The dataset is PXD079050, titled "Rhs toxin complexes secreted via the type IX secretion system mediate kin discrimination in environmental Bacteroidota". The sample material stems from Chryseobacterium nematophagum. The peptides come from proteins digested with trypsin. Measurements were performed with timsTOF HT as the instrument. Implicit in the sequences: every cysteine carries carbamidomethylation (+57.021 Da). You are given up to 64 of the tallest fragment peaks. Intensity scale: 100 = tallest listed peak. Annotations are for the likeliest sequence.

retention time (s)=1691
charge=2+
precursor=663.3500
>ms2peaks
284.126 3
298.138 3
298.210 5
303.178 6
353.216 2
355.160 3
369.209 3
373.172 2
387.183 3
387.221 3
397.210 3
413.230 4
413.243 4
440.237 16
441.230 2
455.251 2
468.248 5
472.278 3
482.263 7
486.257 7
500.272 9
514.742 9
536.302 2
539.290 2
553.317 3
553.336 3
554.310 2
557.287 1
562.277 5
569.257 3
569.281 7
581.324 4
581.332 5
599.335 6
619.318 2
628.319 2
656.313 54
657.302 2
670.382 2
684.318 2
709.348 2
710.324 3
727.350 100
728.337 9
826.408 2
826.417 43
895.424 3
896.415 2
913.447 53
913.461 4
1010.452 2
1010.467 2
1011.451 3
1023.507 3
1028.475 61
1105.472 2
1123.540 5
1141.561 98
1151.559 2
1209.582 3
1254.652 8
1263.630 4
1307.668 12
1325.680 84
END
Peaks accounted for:
m/z 298.210: b3
m/z 303.178: y3
m/z 373.172: int(DSVA)
m/z 413.243: b4
m/z 440.237: y4
m/z 472.278: a5
m/z 482.263: b5-18
m/z 500.272: b5
m/z 514.742: y10^2
m/z 562.277: y11-18^2
m/z 569.281: y5
m/z 581.332: b6-18
m/z 599.335: b6
m/z 619.318: y12-17^2
m/z 656.313: y6
m/z 670.382: b7
m/z 709.348: y7-18
m/z 710.324: y7-17
m/z 727.350: y7
m/z 826.417: y8
m/z 896.415: y9-17
m/z 913.447: y9
m/z 1010.467: y10-18
m/z 1011.451: y10-17
m/z 1023.507: b10
m/z 1028.475: y10
m/z 1123.540: y11-18
m/z 1141.561: y11
m/z 1151.559: b12
m/z 1254.652: y12
m/z 1325.680: parent
Proposed sequence: AILDSVASEHGAR
Probability: 0.99
Theoretical neutral mass: 1324.6735 Da
Precursor mass error: +9.0 ppm
Backbone bonds with an ion: 11 of 12
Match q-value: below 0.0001
Source protein: ATP synthase gamma chain (atpG, A0A3M7LA47)
Position in protein: 228-240
Protein's organism: Chryseobacterium nematophagum
Observed mass: 1324.685 Da
Order not fixed by the main ion series: G11-A12